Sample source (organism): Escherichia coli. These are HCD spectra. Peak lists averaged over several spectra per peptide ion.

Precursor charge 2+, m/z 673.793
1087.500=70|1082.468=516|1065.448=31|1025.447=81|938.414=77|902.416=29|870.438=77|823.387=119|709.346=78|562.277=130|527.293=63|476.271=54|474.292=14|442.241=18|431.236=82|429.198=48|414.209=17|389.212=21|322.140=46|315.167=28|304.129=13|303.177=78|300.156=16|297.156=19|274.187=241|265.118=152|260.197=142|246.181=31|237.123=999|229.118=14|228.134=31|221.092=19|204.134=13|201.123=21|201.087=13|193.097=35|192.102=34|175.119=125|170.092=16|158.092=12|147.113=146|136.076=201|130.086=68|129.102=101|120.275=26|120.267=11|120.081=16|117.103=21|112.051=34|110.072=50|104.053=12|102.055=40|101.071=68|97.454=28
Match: TYGSDNFMQQR
Conf.: very high
Modified residues: none; Chemical formula: C56H83N17O20S; Explained intensity: 65%; Cleavages seen: 9 of 10; Organism: Escherichia coli
Assigned peaks:
| m/z | ion |
|---|---|
| 101.071 | imm Q |
| 104.053 | imm M |
| 120.081 | imm F |
| 136.076 | imm Y |
| 158.092 | y1-NH3 |
| 175.119 | y1 |
| 193.097 | internal YG-CO |
| 221.092 | internal YG |
| 237.123 | a2 |
| 265.118 | b2 |
| 303.177 | y2 |
| 304.129 | b3-H2O |
| 322.140 | b3 |
| 414.209 | y3-NH3 |
| 431.236 | y3 |
| 562.277 | y4 |
| 709.346 | y5 |
| 823.387 | y6 |
| 938.414 | y7 |
| 1025.447 | y8 |
| 1065.448 | y9-NH3 |
| 1082.468 | y9 |